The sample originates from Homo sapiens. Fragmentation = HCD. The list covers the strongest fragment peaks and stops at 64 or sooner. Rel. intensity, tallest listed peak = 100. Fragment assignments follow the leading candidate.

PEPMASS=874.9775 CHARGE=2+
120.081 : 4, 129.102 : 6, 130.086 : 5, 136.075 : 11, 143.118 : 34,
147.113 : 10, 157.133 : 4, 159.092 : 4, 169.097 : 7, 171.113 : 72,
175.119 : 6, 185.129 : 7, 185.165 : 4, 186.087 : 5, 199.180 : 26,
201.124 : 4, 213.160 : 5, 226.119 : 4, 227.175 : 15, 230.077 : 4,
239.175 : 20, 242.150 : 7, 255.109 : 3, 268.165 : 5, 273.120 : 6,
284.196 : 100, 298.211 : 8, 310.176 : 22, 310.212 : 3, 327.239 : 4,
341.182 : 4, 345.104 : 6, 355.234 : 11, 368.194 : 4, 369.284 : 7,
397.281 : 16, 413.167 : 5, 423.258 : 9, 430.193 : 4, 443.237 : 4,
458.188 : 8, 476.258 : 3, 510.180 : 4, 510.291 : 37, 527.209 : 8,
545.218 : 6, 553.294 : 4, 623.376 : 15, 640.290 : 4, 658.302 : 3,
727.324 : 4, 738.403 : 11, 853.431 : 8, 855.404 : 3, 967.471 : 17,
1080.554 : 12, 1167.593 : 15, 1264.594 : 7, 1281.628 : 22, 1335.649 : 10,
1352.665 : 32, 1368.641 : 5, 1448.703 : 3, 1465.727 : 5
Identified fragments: 147.113: y1 +K, 310.176: y2 +Y, 423.258: y3 +L, 510.291: y4 +S, 623.376: y5 +I, 738.403: y6 +D, 853.431: y7 +D, 967.471: y8 +N, 1080.554: y9 +L, 1167.593: y10 +S, 1281.628: y11 +N, 1352.665: y12 +A, 171.113: b2 +AV, 284.196: b3 +L, 397.281: b4 +I, 129.102: y1-18, 130.086: y1-17, 1264.594: y11-17, 1335.649: y12-17, 143.118: a2, 369.284: a4, 157.133: internal IA-28, 185.129: internal IA, 185.165: internal VL-28, 186.087: internal AN, 199.180: internal LI-28, 201.124: internal SL, 213.160: internal VL, 227.175: internal LI, 230.077: internal ND, 255.109: internal ANS-18, 273.120: internal ANS, 298.211: internal LIA, 345.104: internal NDD, 430.193: internal SLND, 458.188: internal LNDD, 136.075: immonium Y
Call: AVLIANSLNDDISLYK
Match probability: 0.99
Chemical formula: C78H129N19O26 | Precursor mass error: +2.8 ppm | Matched intensity: 80% | Bond coverage: 14 of 15 | Protein match: V-type proton ATPase 16 kDa proteolipid subunit c (ATP6V0C, P27449) | Location: 73-88 | Taxon: Homo sapiens | Precursor neutral mass: 1747.940 Da | Residues whose order the peaks leave open: A1-V2